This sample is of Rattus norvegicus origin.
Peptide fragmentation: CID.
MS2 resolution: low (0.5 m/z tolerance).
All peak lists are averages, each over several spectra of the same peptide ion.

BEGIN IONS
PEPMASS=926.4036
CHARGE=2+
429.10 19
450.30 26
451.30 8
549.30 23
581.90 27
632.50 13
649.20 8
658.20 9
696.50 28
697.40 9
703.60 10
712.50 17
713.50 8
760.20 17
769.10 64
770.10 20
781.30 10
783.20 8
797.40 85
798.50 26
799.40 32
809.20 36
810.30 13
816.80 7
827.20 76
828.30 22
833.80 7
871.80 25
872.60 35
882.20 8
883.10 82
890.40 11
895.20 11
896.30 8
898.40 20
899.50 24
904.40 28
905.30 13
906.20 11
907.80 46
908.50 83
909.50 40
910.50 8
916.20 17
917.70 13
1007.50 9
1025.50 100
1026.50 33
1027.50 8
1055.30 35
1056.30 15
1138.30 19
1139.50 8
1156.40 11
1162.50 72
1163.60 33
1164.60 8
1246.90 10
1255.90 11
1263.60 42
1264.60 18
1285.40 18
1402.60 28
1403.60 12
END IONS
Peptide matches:
- C[+39.9949]GDLC[+57.0215]THVETFVSSTR, probability 99%
PTMs: cyclised carbamidomethylation on C1 and carbamidomethylation on C5
Monoisotopic mass: 1850.7927 Da
Organism: Rattus norvegicus
Order taken from the database: C1-D3, V8-E9, S13-R16
Peak assignments:
450.30 → y4+
549.30 → y5+
696.50 → y6+
797.40 → y7+
1025.50 → y9+
1162.50 → y10+
581.90 → y10++
1263.60 → y11+
632.50 → y11++
712.50 → y12++
769.10 → y13++
429.10 → b4+
827.20 → b7+
1055.30 → b9+
1156.40 → b10+
1402.60 → b12+
1007.50 → y9-H2O+
809.20 → b7-H2O+
1138.30 → b10-H2O+
1285.40 → b11-H2O+
917.70 → prec-H2O++
451.30 → y4+ isotope
697.40 → y6+ isotope
798.50 → y7+ isotope
810.30 → b7-H2O+ isotope
828.30 → b7+ isotope
1026.50 → y9+ isotope
1056.30 → b9+ isotope
1139.50 → b10-H2O+ isotope
1163.60 → y10+ isotope
1264.60 → y11+ isotope
1403.60 → b12+ isotope